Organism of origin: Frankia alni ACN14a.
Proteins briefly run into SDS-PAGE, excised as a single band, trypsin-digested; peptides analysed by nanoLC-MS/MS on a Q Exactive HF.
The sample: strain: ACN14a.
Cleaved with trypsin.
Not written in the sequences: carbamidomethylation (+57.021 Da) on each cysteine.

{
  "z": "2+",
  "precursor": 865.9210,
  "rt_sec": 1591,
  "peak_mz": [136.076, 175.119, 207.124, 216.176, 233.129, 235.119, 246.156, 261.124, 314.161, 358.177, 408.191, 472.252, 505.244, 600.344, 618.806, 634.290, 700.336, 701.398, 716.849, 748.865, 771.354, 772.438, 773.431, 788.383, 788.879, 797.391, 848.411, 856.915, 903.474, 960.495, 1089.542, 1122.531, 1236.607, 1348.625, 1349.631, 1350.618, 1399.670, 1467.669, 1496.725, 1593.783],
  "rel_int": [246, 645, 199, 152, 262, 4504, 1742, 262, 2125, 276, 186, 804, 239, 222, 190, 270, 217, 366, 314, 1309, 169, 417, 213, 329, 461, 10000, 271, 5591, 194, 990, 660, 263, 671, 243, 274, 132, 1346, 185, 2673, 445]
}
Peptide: HPPYFEGMATKPEAR 99%
Mods: none
Monoisotopic mass: 1729.8246 Da
Share of listed intensity explained: 95%
Bonds covered: 13 of 14
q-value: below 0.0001
Protein: Aconitate hydratase A (acnA, Q0RP21)
Location: 683-697
Residues whose order the peaks leave open: P12-E13
Ions assigned: 175.119 -> y1, 246.156 -> y2, 472.252 -> y4, 600.344 -> y5, 701.398 -> y6, 772.438 -> y7, 903.474 -> y8, 960.495 -> y9, 1089.542 -> y10, 1236.607 -> y11, 618.806 -> y11²⁺, 1399.670 -> y12, 700.336 -> y12²⁺, 1496.725 -> y13, 748.865 -> y13²⁺, 1593.783 -> y14, 797.391 -> y14²⁺, 235.119 -> b2, 771.354 -> b6, 358.177 -> y3-NH3, 788.383 -> y14-H2O²⁺, 788.879 -> y14-NH3²⁺, 314.161 -> b3-H2O, 1467.669 -> b13-H2O, 207.124 -> a2, 856.915 -> p-H2O²⁺, 233.129 -> internal PY-CO, 261.124 -> internal PY, 408.191 -> internal PYF, 505.244 -> internal PPYF, 634.290 -> internal PPYFE, 136.076 -> Imm-Y